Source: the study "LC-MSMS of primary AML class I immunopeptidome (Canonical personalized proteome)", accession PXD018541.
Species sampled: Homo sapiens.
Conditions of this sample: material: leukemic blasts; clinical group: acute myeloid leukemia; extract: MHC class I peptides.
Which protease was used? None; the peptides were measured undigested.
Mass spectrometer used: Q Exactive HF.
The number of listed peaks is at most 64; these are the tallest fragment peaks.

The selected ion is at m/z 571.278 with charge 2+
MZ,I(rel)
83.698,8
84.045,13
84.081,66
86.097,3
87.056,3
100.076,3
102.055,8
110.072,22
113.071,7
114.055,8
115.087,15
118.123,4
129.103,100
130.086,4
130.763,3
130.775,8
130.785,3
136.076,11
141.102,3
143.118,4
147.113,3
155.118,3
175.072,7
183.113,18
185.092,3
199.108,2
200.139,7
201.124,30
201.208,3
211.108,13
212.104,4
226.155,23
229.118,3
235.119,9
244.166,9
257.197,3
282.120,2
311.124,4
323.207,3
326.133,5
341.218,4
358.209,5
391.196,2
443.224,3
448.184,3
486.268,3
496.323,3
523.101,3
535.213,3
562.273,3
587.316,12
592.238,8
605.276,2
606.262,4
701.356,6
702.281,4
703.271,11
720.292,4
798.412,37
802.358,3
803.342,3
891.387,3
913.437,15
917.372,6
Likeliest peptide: EVDPNTQNPK (0.99)
Modified residues: none; Monoisotopic mass: 1140.5411 Da; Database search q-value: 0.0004; From protein: Huntingtin (HTT, P42858); Residues: 2345-2354
Labelled peaks: y1 +K = 147.113 | y2 +P = 244.166 | y3 +N = 358.209 | y4 +Q = 486.268 | y5 +T = 587.316 | y6 +N = 701.356 | y7 +P = 798.412 | y8 +D = 913.437 | b2 +EV = 229.118 | y1-H2O = 129.103 | y1-NH3 = 130.086 | y2-H2O = 226.155 | y7-NH3 2+ = 391.196 | b2-H2O = 211.108 | b3-H2O = 326.133 | a1 = 102.055 | a2 = 201.124 | parent-H2O 2+ = 562.273 | immonium E-H2O = 84.045 | immonium K-NH3 = 84.081 | immonium N = 87.056